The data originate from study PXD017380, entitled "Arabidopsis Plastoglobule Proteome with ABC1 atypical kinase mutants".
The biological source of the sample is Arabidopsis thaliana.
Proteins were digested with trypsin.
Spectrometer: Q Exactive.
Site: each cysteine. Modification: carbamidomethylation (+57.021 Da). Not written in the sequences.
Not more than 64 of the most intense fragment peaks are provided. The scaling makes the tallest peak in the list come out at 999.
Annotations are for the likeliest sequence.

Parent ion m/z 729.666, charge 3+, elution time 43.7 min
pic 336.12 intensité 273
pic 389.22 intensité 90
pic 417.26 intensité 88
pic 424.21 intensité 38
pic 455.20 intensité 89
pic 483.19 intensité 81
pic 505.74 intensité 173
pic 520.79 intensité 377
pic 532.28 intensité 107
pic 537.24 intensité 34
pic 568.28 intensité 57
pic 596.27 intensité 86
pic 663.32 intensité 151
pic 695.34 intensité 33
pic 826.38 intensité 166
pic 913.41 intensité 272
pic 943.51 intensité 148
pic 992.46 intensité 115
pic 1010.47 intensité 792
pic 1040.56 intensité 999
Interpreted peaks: [(532.28, "y5"), (663.32, "y6 +M"), (826.38, "y7 +Y"), (913.41, "y8 +S"), (1010.47, "y9 +P"), (505.74, "y9²⁺"), (483.19, "b4"), (596.27, "b5 +L"), (695.34, "b6 +V"), (992.46, "y9-H2O"), (455.20, "a4"), (568.28, "a5")]
Interpretation: GDYFLVGYDFPSYMDAQAK
Estimated probability: 99%
Modifications: none
Formula: C102H139N21O31S
Intensity explained: 51%
Bonds covered: 8 of 18
Neutral mass: 2185.976 Da
Order not fixed by the main ion series: G1-F4, G7-F10, D15-K19